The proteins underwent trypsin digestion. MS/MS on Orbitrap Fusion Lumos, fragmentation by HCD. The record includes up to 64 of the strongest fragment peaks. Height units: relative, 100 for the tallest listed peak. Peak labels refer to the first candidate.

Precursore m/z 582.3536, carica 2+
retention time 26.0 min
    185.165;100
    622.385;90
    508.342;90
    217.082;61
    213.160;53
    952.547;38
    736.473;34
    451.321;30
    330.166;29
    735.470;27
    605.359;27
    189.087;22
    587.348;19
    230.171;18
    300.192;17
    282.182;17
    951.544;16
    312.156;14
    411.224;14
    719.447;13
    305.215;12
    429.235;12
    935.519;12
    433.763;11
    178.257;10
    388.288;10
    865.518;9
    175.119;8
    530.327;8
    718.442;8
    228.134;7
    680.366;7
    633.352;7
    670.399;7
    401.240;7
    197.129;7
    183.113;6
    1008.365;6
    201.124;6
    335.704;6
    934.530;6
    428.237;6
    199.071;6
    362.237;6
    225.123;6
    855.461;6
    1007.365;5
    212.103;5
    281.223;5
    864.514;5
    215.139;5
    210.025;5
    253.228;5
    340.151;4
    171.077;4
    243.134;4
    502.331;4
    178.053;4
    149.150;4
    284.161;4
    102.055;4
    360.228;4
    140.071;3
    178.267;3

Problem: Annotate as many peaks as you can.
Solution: a2 (185.165), y3 (622.385), y2 (508.342), internal SE (217.082), b2 (213.160), y1 (451.321), internal ISE (330.166), y4 (735.470), y3-17 (605.359), internal SE-28 (189.087), b3 (300.192), b3-18 (282.182), y6 (951.544), internal ISE-18 (312.156), b4-18 (411.224), cleaved tag (305.215), b4 (429.235), y4-17 (718.442), internal LN (228.134), a4 (401.240), internal IS-18 (183.113), internal IS (201.124), internal SE-18 (199.071), internal EL-18 (225.123), y5 (864.514), internal EL-28 (215.139), internal EL (243.134), imm. E (102.055)

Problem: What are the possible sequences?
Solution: VISELNGK(tmtpro)
Posterior probability: 0.99
Other possibilities: none found

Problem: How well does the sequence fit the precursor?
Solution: Calculation gives m/z 582.3514, hence an error of +3.8 ppm.

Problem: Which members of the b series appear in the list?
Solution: b2, b3 and b4.

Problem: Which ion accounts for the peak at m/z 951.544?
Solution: The signal at m/z 951.544 is annotated y6: the last 6 residues (SELNGK), charge 1+.

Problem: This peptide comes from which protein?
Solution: Large ribosomal subunit protein P2 (Rplp2, P99027), residues 42 to 49 (other genes whose proteins hold it: 1).